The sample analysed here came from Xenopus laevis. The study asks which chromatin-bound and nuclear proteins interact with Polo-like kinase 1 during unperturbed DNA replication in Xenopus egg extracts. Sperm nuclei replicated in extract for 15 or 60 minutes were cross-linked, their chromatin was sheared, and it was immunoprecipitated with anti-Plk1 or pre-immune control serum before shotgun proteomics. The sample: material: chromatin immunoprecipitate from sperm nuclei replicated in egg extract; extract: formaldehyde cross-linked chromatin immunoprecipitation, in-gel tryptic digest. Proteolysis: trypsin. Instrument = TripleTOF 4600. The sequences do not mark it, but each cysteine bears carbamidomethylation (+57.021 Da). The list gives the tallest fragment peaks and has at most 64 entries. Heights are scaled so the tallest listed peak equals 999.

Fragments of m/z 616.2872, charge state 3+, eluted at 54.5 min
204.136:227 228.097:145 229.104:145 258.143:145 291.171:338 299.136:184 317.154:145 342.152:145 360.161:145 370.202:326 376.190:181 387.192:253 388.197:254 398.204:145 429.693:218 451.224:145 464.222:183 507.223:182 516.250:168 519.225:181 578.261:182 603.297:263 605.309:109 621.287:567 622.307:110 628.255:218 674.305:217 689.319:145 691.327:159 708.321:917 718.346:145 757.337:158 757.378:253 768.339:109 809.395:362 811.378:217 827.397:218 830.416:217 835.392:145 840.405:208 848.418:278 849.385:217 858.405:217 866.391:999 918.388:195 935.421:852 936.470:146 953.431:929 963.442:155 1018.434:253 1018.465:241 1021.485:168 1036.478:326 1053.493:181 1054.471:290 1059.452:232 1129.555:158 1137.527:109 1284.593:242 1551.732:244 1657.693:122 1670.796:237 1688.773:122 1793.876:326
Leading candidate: SATGVEFTTSGTSNTDSGK (99%)
Chemical formula: C74H119N21O34
Theoretical neutral mass: 1845.8228 Da
Precursor mass error: +9.2 ppm
Matched intensity: 43%
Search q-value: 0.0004
Neutral mass: 1845.840 Da
Fragment ions:
204.136 y2
291.171 y3
299.136 b4-H2O
376.190 int VEF
387.192 int TGVE
398.204 b5-H2O
519.225 y11-NH3++
578.261 y12++
621.287 y6
708.321 y7
757.337 y15-NH3++
866.391 y9
935.421 y10-H2O
953.431 y10
963.442 b10-H2O
1054.471 y11
1284.593 y13-H2O
1688.773 y17